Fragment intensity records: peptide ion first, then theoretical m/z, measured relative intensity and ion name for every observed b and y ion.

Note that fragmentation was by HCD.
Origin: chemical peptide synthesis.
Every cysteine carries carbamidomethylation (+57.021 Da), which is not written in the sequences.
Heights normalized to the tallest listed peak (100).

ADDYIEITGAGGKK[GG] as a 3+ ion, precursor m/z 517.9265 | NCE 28
631.352:100 [y6]
503.294:78 [y4]
732.400:77 [y7]
302.098:40 [b3]
574.331:40 [y5]
707.288:35 [b6]
187.071:29 [b2]
366.704:24 [y7++]
465.162:23 [b4]
446.272:21 [y3]
845.484:19 [y8]
578.246:16 [b5]
974.527:14 [y9]
544.309:13 [y10++]
287.669:12 [y5++]
261.156:10 [y1]
316.180:9 [y6++]
820.372:9 [b7]
389.251:8 [y2]
423.246:7 [y8++]
487.767:7 [y9++]
683.354:6 [y12++]
625.841:4 [y11++]
740.868:3 [y13++]
131.081:2 [y1++]
223.640:2 [y3++]
252.150:2 [y4++]
978.441:2 [b9]
1087.611:2 [y10]
646.312:1 [b13++]

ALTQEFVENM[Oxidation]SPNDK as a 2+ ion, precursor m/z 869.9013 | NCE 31
473.235:100 [y4]
950.388:66 [y8]
560.267:52 [y5]
1196.525:51 [y10]
185.128:49 [b2]
1049.457:47 [y9]
821.346:40 [y7]
1325.568:32 [y11]
543.277:20 [b5]
286.176:17 [b3]
707.303:17 [y6]
376.183:13 [y3]
262.140:12 [y2]
147.113:7 [y1]
414.235:7 [b4]
690.346:7 [b6]
1453.626:5 [y12]
789.414:4 [b7]
1554.674:4 [y13]
777.841:1 [y13++]
918.457:1 [b8]

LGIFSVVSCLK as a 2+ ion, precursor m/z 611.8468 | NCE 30
792.428:100 [y7]
939.497:97 [y8]
606.328:61 [y5]
507.260:45 [y4]
284.197:44 [b3]
705.396:36 [y6]
1109.602:21 [y10]
171.113:16 [b2]
420.228:16 [y3]
260.197:6 [y2]
1052.581:6 [y9]
147.113:5 [y1]
431.265:4 [b4]
470.252:4 [y8++]
518.297:3 [b5]
526.794:1 [y9++]
555.305:1 [y10++]
617.366:1 [b6]

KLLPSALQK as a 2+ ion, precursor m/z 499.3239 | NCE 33
643.377:100 [y6]
756.461:43 [y7]
355.270:21 [b3]
869.545:17 [y8]
275.171:12 [y2]
610.392:11 [b6]
147.113:9 [y1]
242.186:9 [b2]
388.255:9 [y3]
546.325:8 [y5]
322.192:7 [y6++]
723.476:7 [b7]
459.293:6 [y4]
851.535:3 [b8]
378.734:2 [y7++]

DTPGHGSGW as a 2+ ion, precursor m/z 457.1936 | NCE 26
349.151:100 [y3]
697.305:66 [y7]
217.082:25 [b2]
205.097:6 [y1]
262.119:5 [y2]
543.231:4 [y5]
600.253:4 [y6]
399.680:3 [y8++]
709.290:2 [b8]
652.269:1 [b7]

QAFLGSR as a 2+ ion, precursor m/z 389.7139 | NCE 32
319.172:100 [y3]
175.119:76 [y1]
579.325:76 [y5]
432.257:62 [y4]
650.362:17 [y6]
200.103:7 [b2]
262.151:7 [y2]
347.171:4 [b3]
216.632:2 [y4++]

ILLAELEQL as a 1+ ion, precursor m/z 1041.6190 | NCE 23
910.524:100 [b8]
782.466:97 [b7]
653.423:73 [b6]
540.339:68 [b5]
702.367:15 [y6]
815.451:15 [y7]
631.330:14 [y5]
502.287:11 [y4]
260.160:7 [y2]
411.297:7 [b4]
340.259:6 [b3]
389.203:4 [y3]
227.175:3 [b2]
928.535:2 [y8]

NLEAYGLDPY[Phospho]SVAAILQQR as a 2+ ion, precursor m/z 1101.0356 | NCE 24
1325.661:100 [y11]
1440.688:56 [y12]
544.320:41 [y4]
876.410:38 [b8]
1610.794:27 [y14]
428.214:26 [b4]
761.383:25 [b7]
591.277:19 [b5]
799.478:19 [y7]
887.432:18 [y15++]
728.441:17 [y6]
431.236:16 [y3]
657.404:16 [y5]
922.951:13 [y16++]
648.299:12 [b6]
663.334:12 [y11++]
228.134:11 [b2]
357.177:9 [b3]
303.178:8 [y2]
985.579:7 [y9]
987.472:7 [y17++]
1657.751:7 [b15]
1473.630:5 [b13]
1553.772:5 [y13]
1773.857:5 [y15]
175.119:4 [y1]
1402.593:4 [b12]
1544.667:4 [b14]
720.848:3 [y12++]
898.547:3 [y8]
1216.492:3 [b10]
1844.894:2 [y16]
805.901:1 [y14++]
1228.609:1 [y10]
1770.835:1 [b16]

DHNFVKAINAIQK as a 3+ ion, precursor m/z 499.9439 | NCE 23
623.369:100 [y11++]
253.093:75 [b2]
573.336:50 [y5]
147.113:25 [y1]
613.273:25 [b5]

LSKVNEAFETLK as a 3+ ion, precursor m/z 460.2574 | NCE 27
633.340:100 [y11++]
637.356:50 [y5]
708.393:20 [y6]
589.824:18 [y10++]
490.287:17 [y4]
1050.547:17 [y9]
951.478:14 [y8]
671.372:13 [b6]
361.245:11 [y3]
147.113:9 [y1]
319.181:7 [y5++]
336.190:6 [b6++]
742.409:6 [b7]
260.197:5 [y2]
837.435:5 [y7]
201.123:4 [b2]
371.708:4 [b7++]
542.330:3 [b5]
329.218:1 [b3]
428.287:1 [b4]

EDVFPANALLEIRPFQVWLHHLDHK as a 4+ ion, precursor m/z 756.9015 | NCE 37
245.077:100 [b2]
344.145:38 [b3]
284.172:37 [y2]
649.342:24 [y5]
1034.566:22 [y16++]
1126.626:19 [y18++]
1091.108:17 [y17++]
786.401:16 [y6]
1184.632:16 [y9]
1183.648:14 [y19++]
1219.166:14 [y20++]
913.502:13 [y14++]
512.283:12 [y4]
399.199:11 [y3]
978.024:10 [y15++]
914.478:9 [b23+++]
147.113:7 [y1]
450.246:7 [y7++]
899.485:6 [y7]
1085.564:5 [y8]
1556.812:5 [y12]
970.517:4 [b17++]
1120.099:4 [b19++]
393.704:3 [y6++]
845.464:3 [y21+++]
856.954:3 [b15++]
609.337:2 [y14+++]
778.910:2 [y12++]
789.434:2 [y19+++]
894.487:2 [y22+++]
1267.693:2 [y21++]
1468.779:2 [b13]
543.286:1 [y8++]
751.420:1 [y18+++]
813.113:1 [y20+++]